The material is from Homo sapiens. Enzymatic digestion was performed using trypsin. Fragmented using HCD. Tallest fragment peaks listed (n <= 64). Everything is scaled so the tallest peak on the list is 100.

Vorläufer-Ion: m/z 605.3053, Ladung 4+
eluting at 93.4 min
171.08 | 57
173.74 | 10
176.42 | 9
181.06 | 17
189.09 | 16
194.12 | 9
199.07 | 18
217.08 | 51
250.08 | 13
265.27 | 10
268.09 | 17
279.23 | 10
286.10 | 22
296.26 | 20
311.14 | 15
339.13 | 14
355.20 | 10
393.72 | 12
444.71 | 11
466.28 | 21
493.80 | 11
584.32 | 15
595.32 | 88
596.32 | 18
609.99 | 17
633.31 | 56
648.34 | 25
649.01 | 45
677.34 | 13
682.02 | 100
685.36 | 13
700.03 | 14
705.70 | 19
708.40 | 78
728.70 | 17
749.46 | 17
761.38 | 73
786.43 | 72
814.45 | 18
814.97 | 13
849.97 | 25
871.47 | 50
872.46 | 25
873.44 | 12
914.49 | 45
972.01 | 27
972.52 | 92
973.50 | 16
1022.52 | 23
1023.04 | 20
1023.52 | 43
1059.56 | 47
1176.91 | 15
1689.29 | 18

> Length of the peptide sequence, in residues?
A total of 20 residues.

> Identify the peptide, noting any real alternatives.
ESSATDEAWRLLSTYLERYK
Confidence: 99%

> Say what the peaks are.
189.09	a2+
199.07	b2-H2O+
217.08	b2+
286.10	b3-H2O+
466.28	y3+
595.32	y4+
609.99	y14+++
648.34	y15+++
682.02	y16+++
705.70	y17+++
708.40	y5+
814.45	y12++
849.97	y13++
871.47	y6+
914.49	y14++
972.01	y15++
972.52	y7+
1022.52	y16++
1059.56	y8+

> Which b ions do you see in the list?
b2.

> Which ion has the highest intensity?
The signal at m/z 682.02 corresponds to y16+++, namely the last 16 residues (TDEAWRLLSTYLERYK), charge 3+.